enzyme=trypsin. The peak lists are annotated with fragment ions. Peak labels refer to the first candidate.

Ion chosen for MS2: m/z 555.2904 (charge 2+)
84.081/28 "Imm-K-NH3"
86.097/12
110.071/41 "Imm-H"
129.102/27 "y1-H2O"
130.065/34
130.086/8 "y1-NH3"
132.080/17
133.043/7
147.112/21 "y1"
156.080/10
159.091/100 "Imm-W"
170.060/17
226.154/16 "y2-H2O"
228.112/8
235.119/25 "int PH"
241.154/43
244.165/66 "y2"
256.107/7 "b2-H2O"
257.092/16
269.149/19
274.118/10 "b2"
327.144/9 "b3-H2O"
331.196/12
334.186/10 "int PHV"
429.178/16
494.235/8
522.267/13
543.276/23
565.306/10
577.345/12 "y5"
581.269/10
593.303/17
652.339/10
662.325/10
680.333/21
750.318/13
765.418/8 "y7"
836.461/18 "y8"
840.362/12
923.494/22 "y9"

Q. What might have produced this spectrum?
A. WSATSPHVPK, 99%

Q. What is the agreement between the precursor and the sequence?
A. The calculated value is m/z 555.2905, and the resulting error is -0.3 ppm.